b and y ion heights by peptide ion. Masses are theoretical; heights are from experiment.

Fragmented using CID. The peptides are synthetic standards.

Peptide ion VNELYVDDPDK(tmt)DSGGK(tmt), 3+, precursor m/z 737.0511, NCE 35
214.119 1 b2
343.161 8 b3
376.276 4 y1
433.297 3 y2
456.245 8 b4
490.319 10 y3
525.321 11 y6 2+
577.351 12 y4
582.835 1 y7 2+
619.309 14 b5
631.361 86 y8 2+
688.875 42 y9 2+
692.378 11 y5
718.377 13 b6
746.388 45 y10 2+
759.388 6 b11 2+
795.922 95 y11 2+
816.901 10 b12 2+
833.404 6 b7
860.417 9 b13 2+
877.454 100 y12 2+
888.928 5 b14 2+
917.439 2 b15 2+
933.996 26 y13 2+
948.431 9 b8
998.517 14 y14 2+
1160.511 2 b10

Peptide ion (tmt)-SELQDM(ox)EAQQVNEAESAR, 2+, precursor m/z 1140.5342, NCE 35
333.188 4 y3
446.245 11 b2
462.231 4 y4
533.268 14 y5
559.329 12 b3
662.310 3 y6
687.387 14 b4
776.353 22 y7
802.414 100 b5
875.422 15 y8
949.450 5 b6
1003.480 18 y9
1078.492 18 b7
1149.530 4 b8
1202.576 28 y11
1277.588 13 b9
1331.619 10 y12
1405.647 10 b10
1478.654 50 y13
1504.715 14 b11
1593.681 10 y14
1618.758 3 b12
1721.740 4 y15
1747.801 10 b13
1818.838 4 b14
1834.824 6 y16
1947.880 7 b15
1963.866 2 y17

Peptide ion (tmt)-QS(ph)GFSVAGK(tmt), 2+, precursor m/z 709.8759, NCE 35
358.229 22 b1
376.276 17 y1
433.297 27 y2
504.334 39 y3
525.227 10 b2
582.249 5 b3
603.403 24 y4
690.435 35 y5
729.317 19 b4
816.349 3 b5
837.503 9 y6
894.525 100 y7
915.417 2 b6
986.455 12 b7
1043.476 7 b8
1061.523 6 y8